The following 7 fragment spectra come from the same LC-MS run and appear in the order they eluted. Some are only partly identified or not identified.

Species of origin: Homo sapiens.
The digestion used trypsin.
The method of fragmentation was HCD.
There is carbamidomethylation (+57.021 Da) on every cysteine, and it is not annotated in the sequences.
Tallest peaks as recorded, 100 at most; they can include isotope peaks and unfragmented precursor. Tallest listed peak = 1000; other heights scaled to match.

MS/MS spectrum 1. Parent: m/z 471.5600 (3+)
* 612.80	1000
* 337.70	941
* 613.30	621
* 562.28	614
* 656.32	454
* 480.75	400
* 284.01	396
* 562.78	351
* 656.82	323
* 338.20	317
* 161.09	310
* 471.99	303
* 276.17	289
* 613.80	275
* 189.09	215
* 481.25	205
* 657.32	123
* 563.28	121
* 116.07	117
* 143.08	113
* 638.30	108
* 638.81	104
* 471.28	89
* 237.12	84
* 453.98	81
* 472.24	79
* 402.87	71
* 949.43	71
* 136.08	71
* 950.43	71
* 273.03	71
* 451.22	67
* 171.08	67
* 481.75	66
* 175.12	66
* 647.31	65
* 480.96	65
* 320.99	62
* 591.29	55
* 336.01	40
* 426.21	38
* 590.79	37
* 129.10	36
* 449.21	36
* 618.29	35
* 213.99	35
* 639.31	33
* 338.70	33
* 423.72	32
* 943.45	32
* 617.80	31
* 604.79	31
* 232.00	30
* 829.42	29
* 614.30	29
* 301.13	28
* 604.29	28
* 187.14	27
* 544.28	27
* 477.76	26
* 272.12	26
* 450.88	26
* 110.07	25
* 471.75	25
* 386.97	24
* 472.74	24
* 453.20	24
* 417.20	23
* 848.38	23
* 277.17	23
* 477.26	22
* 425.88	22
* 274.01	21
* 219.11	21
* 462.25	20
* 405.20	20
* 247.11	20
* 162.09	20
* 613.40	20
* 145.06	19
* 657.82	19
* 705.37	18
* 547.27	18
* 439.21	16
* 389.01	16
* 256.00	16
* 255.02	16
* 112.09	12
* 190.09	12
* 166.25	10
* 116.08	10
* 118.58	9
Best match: TSTYNGDIRETR [90%]
Annotated peaks: 612.80 (y10(2+)); 337.70 (y5(2+)); 613.30 (y10(2+) isotope); 562.28 (y9(2+)); 656.32 (y11(2+)); 480.75 (y8(2+)); 562.78 (y9(2+) isotope); 656.82 (y11(2+) isotope); 338.20 (y5(2+) isotope); 161.09 (a2); 276.17 (y2); 613.80 (y10(2+) 2nd isotope); 189.09 (b2); 481.25 (y8(2+) isotope); 657.32 (y11(2+) 2nd isotope); 563.28 (y9(2+) 2nd isotope); 136.08 (Y immonium); 171.08 (b2-H2O); 481.75 (y8(2+) 2nd isotope); 175.12 (y1); 647.31 (y11-H2O(2+)); 338.70 (y5(2+) 2nd isotope); 423.72 (y7(2+)); 943.45 (y8-NH3); 604.79 (y10-NH3(2+) isotope); 829.42 (y7-NH3); 614.30 (y10(2+) 3rd isotope); 604.29 (y10-NH3(2+)); 544.28 (y4-NH3); 272.12 (b3-H2O); 277.17 (y2 isotope); 162.09 (a2 isotope); 657.82 (y11(2+) 3rd isotope); 112.09 (R-NH3 immonium); 190.09 (b2 isotope)

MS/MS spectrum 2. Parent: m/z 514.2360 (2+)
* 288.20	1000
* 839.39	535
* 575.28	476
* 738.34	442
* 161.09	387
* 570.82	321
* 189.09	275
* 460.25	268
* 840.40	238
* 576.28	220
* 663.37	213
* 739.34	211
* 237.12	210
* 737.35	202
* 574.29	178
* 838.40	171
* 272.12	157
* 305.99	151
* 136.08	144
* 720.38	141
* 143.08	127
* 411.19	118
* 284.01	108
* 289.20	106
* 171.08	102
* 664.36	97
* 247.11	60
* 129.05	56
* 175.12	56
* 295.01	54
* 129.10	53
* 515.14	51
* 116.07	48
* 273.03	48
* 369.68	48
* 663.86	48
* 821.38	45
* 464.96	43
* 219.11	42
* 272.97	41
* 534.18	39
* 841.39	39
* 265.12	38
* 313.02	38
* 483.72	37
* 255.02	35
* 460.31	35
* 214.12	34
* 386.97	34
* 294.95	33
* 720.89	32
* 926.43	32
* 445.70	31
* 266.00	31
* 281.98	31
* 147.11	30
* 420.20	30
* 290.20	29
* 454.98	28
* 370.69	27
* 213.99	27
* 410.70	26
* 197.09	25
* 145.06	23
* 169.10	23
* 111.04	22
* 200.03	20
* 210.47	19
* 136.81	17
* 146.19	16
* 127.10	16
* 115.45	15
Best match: TSTYN(+0.98)GDIR [99%]
Annotated peaks: 288.20 (y2); 839.39 (y7); 575.28 (y5); 738.34 (y6); 161.09 (a2); 189.09 (b2); 460.25 (y4); 840.40 (y7 isotope); 739.34 (y6 isotope); 237.12 (int TY-CO); 272.12 (b3-H2O); 136.08 (Y immonium); 411.19 (y7-H2O(2+)); 289.20 (y2 isotope); 171.08 (b2-H2O); 247.11 (int TY-H2O); 175.12 (y1); 369.68 (y6(2+)); 821.38 (y7-H2O); 841.39 (y7 2nd isotope); 265.12 (int TY); 420.20 (y7(2+))

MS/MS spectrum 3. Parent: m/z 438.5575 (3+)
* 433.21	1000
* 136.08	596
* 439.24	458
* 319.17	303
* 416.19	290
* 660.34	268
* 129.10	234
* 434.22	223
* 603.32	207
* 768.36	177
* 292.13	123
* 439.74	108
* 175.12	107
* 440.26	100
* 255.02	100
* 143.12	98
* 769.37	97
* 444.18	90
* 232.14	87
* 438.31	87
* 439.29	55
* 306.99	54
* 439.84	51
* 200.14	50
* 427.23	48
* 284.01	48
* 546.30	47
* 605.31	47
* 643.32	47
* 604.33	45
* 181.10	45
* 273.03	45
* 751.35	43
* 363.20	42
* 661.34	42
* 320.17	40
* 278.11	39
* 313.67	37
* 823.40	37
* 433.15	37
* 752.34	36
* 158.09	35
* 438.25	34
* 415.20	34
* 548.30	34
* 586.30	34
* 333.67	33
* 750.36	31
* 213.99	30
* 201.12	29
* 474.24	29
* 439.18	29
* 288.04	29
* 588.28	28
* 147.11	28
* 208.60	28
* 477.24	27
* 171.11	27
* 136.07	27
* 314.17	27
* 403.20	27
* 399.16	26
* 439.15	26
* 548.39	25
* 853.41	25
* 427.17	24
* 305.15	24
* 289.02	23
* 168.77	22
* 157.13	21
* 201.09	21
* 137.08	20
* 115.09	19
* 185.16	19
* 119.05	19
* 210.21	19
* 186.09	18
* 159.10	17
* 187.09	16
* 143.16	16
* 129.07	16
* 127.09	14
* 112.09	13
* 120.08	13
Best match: AKYQYGGLNSGR [98%]
Annotated peaks: 433.21 (y4); 136.08 (Y immonium); 319.17 (y3); 416.19 (y4-NH3); 660.34 (y7); 434.22 (y4 isotope); 603.32 (y6); 768.36 (b7); 292.13 (int YQ); 175.12 (y1); 143.12 (int GL-CO); 232.14 (y2); 200.14 (b2); 546.30 (y5); 643.32 (y7-NH3); 363.20 (b3); 661.34 (y7 isotope); 320.17 (y3 isotope); 278.11 (int YGG); 823.40 (y8); 158.09 (y1-NH3); 415.20 (y4-H2O); 586.30 (y6-NH3); 750.36 (b7-H2O); 474.24 (b4-NH3); 208.60 (y4-NH3(2+)); 171.11 (int GL); 403.20 (y8-H2O(2+)); 137.08 (Y immonium isotope); 112.09 (R-NH3 immonium)

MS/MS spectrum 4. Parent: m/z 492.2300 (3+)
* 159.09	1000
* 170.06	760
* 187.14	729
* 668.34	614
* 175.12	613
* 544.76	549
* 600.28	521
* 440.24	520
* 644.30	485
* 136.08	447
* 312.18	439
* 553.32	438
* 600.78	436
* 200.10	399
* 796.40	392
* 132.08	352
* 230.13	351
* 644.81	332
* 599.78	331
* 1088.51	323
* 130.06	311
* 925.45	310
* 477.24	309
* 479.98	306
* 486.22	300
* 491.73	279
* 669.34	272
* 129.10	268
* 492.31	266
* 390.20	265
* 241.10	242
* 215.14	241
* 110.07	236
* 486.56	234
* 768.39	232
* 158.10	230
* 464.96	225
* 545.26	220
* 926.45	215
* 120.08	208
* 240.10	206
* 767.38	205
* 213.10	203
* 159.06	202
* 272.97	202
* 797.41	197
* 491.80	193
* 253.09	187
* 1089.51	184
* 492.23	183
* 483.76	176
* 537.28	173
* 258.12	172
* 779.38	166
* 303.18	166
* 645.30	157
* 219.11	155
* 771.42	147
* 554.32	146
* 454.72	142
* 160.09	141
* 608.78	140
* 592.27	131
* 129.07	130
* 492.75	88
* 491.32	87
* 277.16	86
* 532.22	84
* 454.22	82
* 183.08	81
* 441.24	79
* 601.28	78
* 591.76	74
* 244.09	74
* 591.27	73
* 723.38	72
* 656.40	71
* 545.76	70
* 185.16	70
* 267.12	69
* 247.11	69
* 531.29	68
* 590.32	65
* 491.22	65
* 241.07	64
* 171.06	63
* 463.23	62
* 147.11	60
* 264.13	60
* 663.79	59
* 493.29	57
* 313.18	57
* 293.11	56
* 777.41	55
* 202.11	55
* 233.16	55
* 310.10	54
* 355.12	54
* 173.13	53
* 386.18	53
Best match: WAQYEQDLQHR with an M+1 precursor [90%]
Annotated peaks: 159.09 (W immonium); 668.34 (y5); 175.12 (y1); 544.76 (y8(2+)); 600.28 (y9-NH3(2+)); 440.24 (y3); 644.30 (y10(2+)); 136.08 (Y immonium); 312.18 (y2); 553.32 (y4); 600.78 (y9-NH3(2+) isotope); 200.10 (int AQ); 796.40 (y6); 230.13 (a2); 644.81 (y10(2+) isotope); 599.78 (y9-H2O(2+)); 1088.51 (y8); 925.45 (y7); 486.22 (precursor-NH3(3+)); 669.34 (y5 isotope); 390.20 (y6-NH3(2+)); 110.07 (H immonium); 486.56 (precursor-NH3(3+) isotope); 545.26 (y8(2+) isotope); 926.45 (y7 isotope); 1089.51 (y8 isotope); 258.12 (b2); 779.38 (y6-NH3); 645.30 (y10(2+) 2nd isotope); 454.72 (y7-NH3(2+)); 160.09 (W immonium isotope); 608.78 (y9(2+)); 277.16 (y4(2+)); 532.22 (b4-NH3); 454.22 (y7-H2O(2+)); 441.24 (y3 isotope); 601.28 (y9-NH3(2+) 2nd isotope); 244.09 (int QD); 545.76 (y8(2+) 2nd isotope); 463.23 (y7(2+)); 313.18 (y2 isotope); 293.11 (int YE); 386.18 (b3)

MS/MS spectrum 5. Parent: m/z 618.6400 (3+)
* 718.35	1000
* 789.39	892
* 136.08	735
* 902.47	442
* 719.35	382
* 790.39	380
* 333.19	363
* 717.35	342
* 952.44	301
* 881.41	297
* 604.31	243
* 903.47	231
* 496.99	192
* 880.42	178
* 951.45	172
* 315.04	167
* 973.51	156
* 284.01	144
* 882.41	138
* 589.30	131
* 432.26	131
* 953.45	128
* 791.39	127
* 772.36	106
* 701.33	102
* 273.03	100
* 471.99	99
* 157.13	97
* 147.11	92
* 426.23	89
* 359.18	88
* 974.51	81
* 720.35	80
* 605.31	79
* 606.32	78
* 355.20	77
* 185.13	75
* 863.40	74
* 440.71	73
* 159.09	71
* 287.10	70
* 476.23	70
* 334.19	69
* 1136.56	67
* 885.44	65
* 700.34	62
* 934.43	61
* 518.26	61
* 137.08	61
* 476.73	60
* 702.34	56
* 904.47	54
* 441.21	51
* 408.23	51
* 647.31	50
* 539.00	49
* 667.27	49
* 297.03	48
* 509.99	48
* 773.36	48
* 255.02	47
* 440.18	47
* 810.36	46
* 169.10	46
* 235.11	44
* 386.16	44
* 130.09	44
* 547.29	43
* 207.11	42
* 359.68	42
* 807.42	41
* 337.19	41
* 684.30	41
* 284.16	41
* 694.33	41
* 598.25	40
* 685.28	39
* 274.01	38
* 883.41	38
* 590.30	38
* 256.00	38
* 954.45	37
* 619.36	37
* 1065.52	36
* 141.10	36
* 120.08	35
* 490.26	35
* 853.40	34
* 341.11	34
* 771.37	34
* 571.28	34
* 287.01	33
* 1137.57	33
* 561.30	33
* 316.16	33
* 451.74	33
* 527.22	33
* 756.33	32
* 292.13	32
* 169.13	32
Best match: APVSAYQYALANGDVWK with an M+1 precursor [85%]
Annotated peaks: 718.35 (y6); 789.39 (y7); 136.08 (Y immonium); 902.47 (y8); 719.35 (y6 isotope); 790.39 (y7 isotope); 333.19 (y2); 717.35 (b7); 604.31 (y5); 903.47 (y8 isotope); 880.42 (b8); 951.45 (b9); 973.51 (y9); 589.30 (b6); 432.26 (y3); 791.39 (y7 2nd isotope); 772.36 (y7-NH3); 701.33 (y6-NH3); 157.13 (int AL-CO); 147.11 (y1); 426.23 (b5); 974.51 (y9 isotope); 720.35 (y6 2nd isotope); 605.31 (y5 isotope); 355.20 (b4); 185.13 (int AL); 863.40 (b8-NH3); 159.09 (W immonium); 287.10 (int NGD); 334.19 (y2 isotope); 1136.56 (y10); 885.44 (y8-NH3); 934.43 (b9-NH3); 518.26 (int PVSAY); 137.08 (Y immonium isotope); 904.47 (y8 2nd isotope); 408.23 (b5-H2O); 773.36 (y7-NH3 isotope); 169.10 (b2); 235.11 (int AY); 386.16 (int NGDV); 130.09 (y1-NH3); 547.29 (y4); 207.11 (int AY-CO); 337.19 (b4-H2O); 284.16 (int PVS); 590.30 (b6 isotope); 141.10 (a2); 771.37 (y7-H2O); 571.28 (b6-H2O); 1137.57 (y10 isotope); 561.30 (a6); 316.16 (y2-NH3); 451.74 (y8(2+)); 292.13 (int YQ)

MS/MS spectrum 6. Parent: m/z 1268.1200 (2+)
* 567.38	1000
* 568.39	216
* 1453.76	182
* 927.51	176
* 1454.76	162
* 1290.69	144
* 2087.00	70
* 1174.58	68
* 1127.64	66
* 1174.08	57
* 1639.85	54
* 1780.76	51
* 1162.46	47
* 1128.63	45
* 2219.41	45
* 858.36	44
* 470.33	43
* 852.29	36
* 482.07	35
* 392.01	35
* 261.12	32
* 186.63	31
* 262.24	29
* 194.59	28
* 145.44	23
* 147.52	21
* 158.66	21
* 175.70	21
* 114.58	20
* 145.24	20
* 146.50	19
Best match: TSPYSSNGTSVYYTVTSGDPPLLK with an M+1 precursor [75%] / TSPYSSN(+0.98)GTSVYYTVTSGDPPLLK [15%]
Annotated peaks for the first candidate: 567.38 (y5); 568.39 (y5 isotope); 1453.76 (y13); 927.51 (y9); 1454.76 (y13 isotope); 1290.69 (y12); 1127.64 (y11); 1639.85 (y15); 470.33 (y4); 261.12 (int PY)

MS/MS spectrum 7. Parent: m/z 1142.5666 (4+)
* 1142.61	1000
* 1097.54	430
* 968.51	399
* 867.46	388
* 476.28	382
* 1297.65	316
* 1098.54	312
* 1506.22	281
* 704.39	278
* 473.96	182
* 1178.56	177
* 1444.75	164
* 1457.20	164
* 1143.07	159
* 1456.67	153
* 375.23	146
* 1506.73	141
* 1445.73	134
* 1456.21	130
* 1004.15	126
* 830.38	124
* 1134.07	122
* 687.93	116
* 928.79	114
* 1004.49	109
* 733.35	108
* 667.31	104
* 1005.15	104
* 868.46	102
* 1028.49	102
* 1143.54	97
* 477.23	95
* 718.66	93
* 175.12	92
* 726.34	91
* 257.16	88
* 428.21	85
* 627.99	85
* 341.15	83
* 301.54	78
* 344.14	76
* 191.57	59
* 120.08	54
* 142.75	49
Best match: KVADHIGSEHYEVLFNSEEGIQALDEVIFSLETYDITTVR [90%]
Annotated peaks: 1097.54 (y9); 968.51 (y8); 867.46 (y7); 476.28 (y4); 1297.65 (y11); 1098.54 (y9 isotope); 704.39 (y6); 1444.75 (y12); 375.23 (y3); 1456.21 (b26(2+)); 1004.15 (b27(3+)); 1004.49 (b27(3+) isotope); 733.35 (b13(2+)); 868.46 (y7 isotope); 1028.49 (b18(2+)); 477.23 (int FSLE); 175.12 (y1); 257.16 (y2-NH3); 120.08 (F immonium)